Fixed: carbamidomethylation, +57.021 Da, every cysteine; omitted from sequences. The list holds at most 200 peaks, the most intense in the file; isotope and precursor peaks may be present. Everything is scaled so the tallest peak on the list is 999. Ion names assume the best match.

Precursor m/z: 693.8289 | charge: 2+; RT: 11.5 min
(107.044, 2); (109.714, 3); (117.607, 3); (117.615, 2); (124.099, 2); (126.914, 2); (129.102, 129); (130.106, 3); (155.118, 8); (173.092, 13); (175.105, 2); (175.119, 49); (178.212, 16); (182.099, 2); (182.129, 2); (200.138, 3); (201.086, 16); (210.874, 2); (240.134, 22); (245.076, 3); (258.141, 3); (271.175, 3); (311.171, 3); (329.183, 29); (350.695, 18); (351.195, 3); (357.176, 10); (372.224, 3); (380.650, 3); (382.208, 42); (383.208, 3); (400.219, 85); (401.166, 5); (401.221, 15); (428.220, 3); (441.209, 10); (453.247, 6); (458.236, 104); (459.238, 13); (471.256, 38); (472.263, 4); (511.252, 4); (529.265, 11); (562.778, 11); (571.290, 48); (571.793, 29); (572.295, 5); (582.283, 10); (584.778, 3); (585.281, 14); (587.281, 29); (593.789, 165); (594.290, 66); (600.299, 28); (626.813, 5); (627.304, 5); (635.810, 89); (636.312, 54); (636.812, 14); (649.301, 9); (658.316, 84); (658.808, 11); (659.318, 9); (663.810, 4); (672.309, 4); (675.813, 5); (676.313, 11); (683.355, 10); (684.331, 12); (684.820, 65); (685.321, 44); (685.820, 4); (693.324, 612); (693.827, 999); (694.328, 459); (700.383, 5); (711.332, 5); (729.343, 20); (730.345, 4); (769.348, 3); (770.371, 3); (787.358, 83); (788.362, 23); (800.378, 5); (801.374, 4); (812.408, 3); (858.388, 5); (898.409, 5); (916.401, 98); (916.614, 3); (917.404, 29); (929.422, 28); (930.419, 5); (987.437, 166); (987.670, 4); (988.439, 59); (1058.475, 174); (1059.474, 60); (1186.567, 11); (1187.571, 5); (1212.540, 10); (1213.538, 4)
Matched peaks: 175.119 y1 +R, 458.236 y4 +PAD, 587.281 y5 +E, 658.316 y6 +A, 787.358 y7 +E, 916.401 y8 +E, 987.437 y9 +A, 1058.475 y10 +A, 1186.567 y11 +K, 593.789 y11²⁺, 201.086 b2 +AE, 329.183 b3 +K, 400.219 b4 +A, 471.256 b5 +A, 600.299 b6 +E, 729.343 b7 +E, 800.378 b8 +A, 929.422 b9 +E, 1212.540 b12 +PAD, 441.209 y4-NH3, 769.348 y7-H2O, 584.778 y11-H2O²⁺, 585.281 y11-NH3²⁺, 649.301 y12-H2O²⁺, 311.171 b3-H2O, 382.208 b4-H2O, 453.247 b5-H2O, 582.283 b6-H2O, 711.332 b7-H2O, 173.092 a2, 372.224 a4, 684.820 p-H2O²⁺, 693.827 p²⁺, 200.138 internal-KA, 240.134 internal-EK-H2O, 258.141 internal-EK, 271.175 internal-KAA, 401.166 internal-AAEE, 383.208 b4-H2O iso1, 401.221 b4 iso1, 459.238 y4 iso1, 472.263 b5 iso1, 594.290 y11²⁺ iso1, 659.318 y6 iso1, 685.321 p-H2O²⁺ iso1, 685.820 p-H2O²⁺ iso2, 694.328 p²⁺ iso1, 730.345 b7 iso1, 788.362 y7 iso1, 801.374 b8 iso1, 917.404 y8 iso1, 930.419 b9 iso1, 988.439 y9 iso1, 1059.474 y10 iso1, 1187.571 y11 iso1, 1213.538 b12 iso1
Best candidate: AEKAAEEAEPADR
Probability correct: 99%
Other contenders: nothing close
Modified residues: none; Error: +0.7 ppm; Share of listed intensity explained: 73%; Cleavages seen: 9 of 12; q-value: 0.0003

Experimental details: Sample details: run type: standard; material: synthetic tryptic peptide pool. MS2 spectra: HCD, acquired on Orbitrap Fusion ETD. The sample consists of synthetic peptides.